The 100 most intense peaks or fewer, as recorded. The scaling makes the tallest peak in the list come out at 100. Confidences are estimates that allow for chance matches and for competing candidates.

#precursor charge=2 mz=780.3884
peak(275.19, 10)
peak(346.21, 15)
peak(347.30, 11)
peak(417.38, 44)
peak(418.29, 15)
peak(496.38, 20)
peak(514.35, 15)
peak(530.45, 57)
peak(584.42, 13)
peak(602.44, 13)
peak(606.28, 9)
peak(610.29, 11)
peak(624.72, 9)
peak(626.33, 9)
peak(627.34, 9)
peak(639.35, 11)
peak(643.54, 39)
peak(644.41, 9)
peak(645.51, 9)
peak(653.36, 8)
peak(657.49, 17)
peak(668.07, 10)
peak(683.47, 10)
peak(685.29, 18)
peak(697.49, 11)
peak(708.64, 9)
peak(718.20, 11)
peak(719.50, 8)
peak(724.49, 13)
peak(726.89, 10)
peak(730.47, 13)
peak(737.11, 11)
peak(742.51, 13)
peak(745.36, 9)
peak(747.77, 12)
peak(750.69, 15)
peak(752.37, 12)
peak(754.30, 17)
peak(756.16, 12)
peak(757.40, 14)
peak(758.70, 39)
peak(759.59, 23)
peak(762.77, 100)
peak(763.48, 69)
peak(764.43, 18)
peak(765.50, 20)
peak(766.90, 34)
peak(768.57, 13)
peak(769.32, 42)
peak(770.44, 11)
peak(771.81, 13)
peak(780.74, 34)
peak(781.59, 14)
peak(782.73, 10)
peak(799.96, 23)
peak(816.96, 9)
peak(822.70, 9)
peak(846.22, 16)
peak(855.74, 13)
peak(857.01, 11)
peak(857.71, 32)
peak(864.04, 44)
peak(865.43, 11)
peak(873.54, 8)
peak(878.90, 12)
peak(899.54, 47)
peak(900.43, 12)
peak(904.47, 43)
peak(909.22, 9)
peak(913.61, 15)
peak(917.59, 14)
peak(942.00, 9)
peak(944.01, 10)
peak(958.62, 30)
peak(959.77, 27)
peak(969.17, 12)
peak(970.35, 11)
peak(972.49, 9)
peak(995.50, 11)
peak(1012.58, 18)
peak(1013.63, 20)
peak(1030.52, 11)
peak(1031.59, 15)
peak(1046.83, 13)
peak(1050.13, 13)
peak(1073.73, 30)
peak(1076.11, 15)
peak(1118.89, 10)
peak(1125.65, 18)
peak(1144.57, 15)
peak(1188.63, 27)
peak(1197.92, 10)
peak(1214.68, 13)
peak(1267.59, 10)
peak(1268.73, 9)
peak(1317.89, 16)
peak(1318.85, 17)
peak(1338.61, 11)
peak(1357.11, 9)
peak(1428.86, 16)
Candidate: EIEDDTDVIIAAAGK
Posterior probability: 90%
Mods: none; Mass error: -6.7 ppm; Bond coverage: 11 of 14; Source protein: N5-carboxyaminoimidazole ribonucleotide mutase (purE, A0AAX3H3A7); Location: 50-64
Peak annotations: 275.19 y3; 346.21 y4; 417.38 y5; 418.29 y5 M+1; 530.45 y6; 584.42 b5-18; 602.44 b5; 643.54 y7; 644.41 y7 M+1; 685.29 b6-18; 742.51 y8; 857.71 y9; 899.54 b8-18; 900.43 b8-18 M+1; 958.62 y10; 1012.58 b9-18; 1030.52 b9; 1073.73 y11; 1125.65 b10-18; 1188.63 y12; 1214.68 b11; 1317.89 y13

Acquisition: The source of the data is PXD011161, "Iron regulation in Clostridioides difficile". Species: Clostridioides difficile 050-P50-2011. Experimental condition: material: cells (cytoplasmic proteome); genotype: wild type; treatment: low iron; dose: 0.2 µM iron; time: exponential growth phase; medium: Clostridium difficile minimal medium (CDMM). Enzyme: trypsin. Which instrument and fragmentation? LTQ Orbitrap Elite and CID. Low-resolution MS/MS; allow 0.5 m/z on fragment masses.